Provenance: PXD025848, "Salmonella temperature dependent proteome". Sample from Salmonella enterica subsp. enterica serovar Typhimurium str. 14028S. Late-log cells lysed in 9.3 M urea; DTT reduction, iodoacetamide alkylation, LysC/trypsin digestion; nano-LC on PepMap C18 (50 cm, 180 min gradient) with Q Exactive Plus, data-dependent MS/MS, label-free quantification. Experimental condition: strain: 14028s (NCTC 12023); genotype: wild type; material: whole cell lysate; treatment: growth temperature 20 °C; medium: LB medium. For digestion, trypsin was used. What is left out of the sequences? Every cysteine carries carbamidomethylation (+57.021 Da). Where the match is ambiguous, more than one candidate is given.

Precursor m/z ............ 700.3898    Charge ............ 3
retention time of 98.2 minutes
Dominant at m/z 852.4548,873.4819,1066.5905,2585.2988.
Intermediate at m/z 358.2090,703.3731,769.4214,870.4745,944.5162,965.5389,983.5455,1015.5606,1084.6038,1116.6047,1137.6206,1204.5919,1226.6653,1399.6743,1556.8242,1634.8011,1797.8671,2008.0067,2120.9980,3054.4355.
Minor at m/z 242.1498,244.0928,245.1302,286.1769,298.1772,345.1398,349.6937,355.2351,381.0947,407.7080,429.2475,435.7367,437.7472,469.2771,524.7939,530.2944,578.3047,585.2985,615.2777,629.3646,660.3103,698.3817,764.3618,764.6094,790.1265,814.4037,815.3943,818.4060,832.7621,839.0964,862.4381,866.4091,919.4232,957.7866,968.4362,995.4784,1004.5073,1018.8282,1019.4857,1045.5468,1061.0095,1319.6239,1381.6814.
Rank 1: RVAEELATITAAPFVTAPNK, probability 99%
Mass error: +2.5 ppm | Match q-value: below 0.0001 | Observed mass: 2098.148 Da | Residues whose order the peaks leave open: R1-E5, P13-F14, P18-K20
Annotated peaks:
358.2090: y3
429.2475: y4
530.2944: y5
629.3646: y6
873.4819: y8
944.5162: y9
1015.5606: y10
1116.6047: y11
585.2985: b5
698.3817: b6
349.6937: b6^2+
769.4214: b7
870.4745: b8
435.7367: b8^2+
983.5455: b9
1084.6038: b10
1226.6653: b12
852.4548: b8-H2O
965.5389: b9-H2O
1066.5905: b10-H2O
1137.6206: b11-H2O
245.1302: internal-PF
Further peaks fit a co-eluting peptide: TLAAVAHQPLYTTLDPLQSMSREEK, 4+, precursor 700.62. Ions: b3 286.1769, y7 866.4091, y10 1204.5919, y11 1319.6239, y14 1634.8011, y15 1797.8671, y17 2008.0067, y23 2585.2988